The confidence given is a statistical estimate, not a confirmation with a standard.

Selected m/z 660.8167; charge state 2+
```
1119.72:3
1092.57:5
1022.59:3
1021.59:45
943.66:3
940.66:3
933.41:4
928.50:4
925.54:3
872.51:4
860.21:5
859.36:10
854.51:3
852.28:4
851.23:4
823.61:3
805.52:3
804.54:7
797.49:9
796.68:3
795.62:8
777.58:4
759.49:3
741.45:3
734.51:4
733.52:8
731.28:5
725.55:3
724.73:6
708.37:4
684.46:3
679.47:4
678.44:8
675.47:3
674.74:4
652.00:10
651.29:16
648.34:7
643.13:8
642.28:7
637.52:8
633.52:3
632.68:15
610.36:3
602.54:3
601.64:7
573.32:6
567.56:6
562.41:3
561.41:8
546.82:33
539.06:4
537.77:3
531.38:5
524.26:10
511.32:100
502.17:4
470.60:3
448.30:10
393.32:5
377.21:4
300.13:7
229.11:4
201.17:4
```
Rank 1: DLAPTDAIMAM(+15.99)R
Certainty: 75%
Could also be: DLAPTDAIM(+15.99)AMR (25%)
Precursor neutral mass: 1319.619 Da
Peak labels for the leading candidate: y3 at 393.32; y4 at 524.26; y5 at 637.52; y6 at 708.37; y9 at 1021.59; y9^2 at 511.32; y10 at 1092.57; y10^2 at 546.82; b2 at 229.11; b3 at 300.13; b7 at 684.46; b8 at 797.49; b9 at 928.50; a2 at 201.17; precursor-H2O^2 at 652.00; y9 M+1 at 1022.59

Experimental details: Experimental condition: run type: fraction series; organism: Methanosaeta and Candidatus Velamenicoccus archaeovorus (enrichment culture); material: cells; medium: methanogenic medium with limonene as carbon source; fraction: gel slice 10. Proteins were proteolysed with trypsin. Peptides were fragmented with CID and the spectra were recorded on LTQ Orbitrap Velos. Expect fragment mass errors of up to 0.5 m/z.